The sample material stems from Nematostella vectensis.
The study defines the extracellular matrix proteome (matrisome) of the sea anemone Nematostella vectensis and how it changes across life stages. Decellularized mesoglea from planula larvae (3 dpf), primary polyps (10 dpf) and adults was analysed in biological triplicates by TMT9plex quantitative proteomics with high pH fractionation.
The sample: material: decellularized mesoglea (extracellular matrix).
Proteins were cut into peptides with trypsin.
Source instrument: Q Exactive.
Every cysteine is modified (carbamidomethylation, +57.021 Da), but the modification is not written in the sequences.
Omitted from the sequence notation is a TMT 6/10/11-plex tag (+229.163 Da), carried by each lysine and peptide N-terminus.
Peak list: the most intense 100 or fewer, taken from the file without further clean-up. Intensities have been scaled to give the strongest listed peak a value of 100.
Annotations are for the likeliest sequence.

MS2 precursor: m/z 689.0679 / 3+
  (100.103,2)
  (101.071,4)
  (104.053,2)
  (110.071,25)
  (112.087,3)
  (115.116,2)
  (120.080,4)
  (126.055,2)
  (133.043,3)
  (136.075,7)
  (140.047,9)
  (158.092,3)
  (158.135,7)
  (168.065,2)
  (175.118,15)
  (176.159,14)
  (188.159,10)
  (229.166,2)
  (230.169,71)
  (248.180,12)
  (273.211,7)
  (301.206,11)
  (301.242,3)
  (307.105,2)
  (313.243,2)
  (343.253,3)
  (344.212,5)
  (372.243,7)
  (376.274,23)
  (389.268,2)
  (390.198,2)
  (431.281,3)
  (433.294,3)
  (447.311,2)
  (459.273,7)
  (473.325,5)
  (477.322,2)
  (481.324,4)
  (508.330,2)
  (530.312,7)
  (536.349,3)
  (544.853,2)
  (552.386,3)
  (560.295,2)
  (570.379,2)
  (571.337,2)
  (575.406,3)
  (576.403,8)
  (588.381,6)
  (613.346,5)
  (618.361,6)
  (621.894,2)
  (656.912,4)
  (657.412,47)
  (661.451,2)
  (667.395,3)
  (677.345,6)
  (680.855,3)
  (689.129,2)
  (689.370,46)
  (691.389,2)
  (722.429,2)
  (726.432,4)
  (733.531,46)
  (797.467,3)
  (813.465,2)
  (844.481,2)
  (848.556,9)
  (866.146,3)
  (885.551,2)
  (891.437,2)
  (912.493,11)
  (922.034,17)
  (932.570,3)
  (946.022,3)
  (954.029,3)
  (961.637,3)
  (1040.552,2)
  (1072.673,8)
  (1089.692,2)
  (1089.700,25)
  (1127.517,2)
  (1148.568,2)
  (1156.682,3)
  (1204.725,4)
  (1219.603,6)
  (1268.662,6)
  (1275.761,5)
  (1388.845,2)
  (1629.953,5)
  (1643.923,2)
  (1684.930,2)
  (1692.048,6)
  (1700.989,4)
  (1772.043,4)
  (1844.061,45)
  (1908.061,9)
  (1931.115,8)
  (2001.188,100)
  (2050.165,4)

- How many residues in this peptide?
  It contains 13 residues.

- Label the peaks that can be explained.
  230.17 is whole tag, 733.53 is y2, 1089.70 is y5, 376.27 is y1, 301.21 is b1, 912.49 is b8-CH4SO, 848.56 is y3, 1072.67 is y5-NH3, 273.21 is a1, 459.27 is b3, 530.31 is b4, 372.24 is b2, 677.35 is b5, 1268.66 is b11-CH4SO, 613.35 is b5-CH4SO, 1275.76 is y7, 1629.95 is y11-CH4SO, 1700.99 is y12-CH4SO, 101.07 is immonium Q, 1204.73 is y6, 726.43 is b6-CH4SO, 481.32 is y4^2+, 961.64 is y4, 431.28 is a3, 536.35 is y5-H2O^2+, 797.47 is b7-CH4SO, 104.05 is immonium M, 1388.85 is y8, 1040.55 is b9-CH4SO

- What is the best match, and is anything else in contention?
  AASAM(ox)LADQIDKK (0.99)

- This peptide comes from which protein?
  Gelsolin-like domain-containing protein (NEMVEDRAFT_v1g113215, A7SCC4), residues 451 to 463.